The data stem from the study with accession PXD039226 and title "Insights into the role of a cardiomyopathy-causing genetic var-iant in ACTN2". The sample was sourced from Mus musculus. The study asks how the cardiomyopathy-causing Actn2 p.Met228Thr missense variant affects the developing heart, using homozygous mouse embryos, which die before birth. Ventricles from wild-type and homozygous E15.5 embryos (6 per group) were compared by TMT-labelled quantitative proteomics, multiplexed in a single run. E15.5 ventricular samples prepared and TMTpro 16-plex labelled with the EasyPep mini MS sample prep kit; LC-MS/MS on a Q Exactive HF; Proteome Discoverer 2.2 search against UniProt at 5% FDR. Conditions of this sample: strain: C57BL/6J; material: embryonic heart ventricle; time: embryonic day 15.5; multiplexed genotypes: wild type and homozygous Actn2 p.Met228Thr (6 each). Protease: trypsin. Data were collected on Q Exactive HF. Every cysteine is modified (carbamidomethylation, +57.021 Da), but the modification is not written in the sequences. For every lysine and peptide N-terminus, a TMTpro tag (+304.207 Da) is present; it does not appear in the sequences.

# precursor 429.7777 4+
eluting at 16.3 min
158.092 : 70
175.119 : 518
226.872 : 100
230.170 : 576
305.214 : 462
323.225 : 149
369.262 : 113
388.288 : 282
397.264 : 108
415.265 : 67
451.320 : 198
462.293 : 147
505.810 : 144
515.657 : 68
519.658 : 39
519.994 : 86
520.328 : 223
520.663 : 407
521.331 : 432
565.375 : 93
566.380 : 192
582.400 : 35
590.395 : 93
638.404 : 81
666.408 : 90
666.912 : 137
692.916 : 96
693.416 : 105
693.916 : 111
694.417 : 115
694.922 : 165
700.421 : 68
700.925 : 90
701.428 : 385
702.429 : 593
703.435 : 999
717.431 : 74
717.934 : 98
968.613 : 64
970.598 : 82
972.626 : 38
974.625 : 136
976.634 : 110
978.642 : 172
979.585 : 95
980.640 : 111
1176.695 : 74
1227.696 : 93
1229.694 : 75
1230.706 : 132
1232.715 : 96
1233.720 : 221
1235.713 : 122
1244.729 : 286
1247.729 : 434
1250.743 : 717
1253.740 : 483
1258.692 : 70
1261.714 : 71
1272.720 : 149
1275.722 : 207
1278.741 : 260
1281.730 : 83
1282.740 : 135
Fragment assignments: y1-NH3 = 158.09, y1 = 175.12, intact tag = 305.21, b1 2+ = 369.26, y4 2+ = 397.26, b3 2+ = 462.29, b4 2+ = 505.81, y2-NH3 = 590.40, y6 = 979.59
Possible sequences: {"KGESVKR": "probable, 90%"}
PTMs: only the fixed ones
Theoretical neutral mass: 1715.0875 Da
Mass error: -3.4 ppm
Backbone bonds with an ion: 4 of 6
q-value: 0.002
From protein: Poly(rC)-binding protein 1 (Pcbp1, P60335)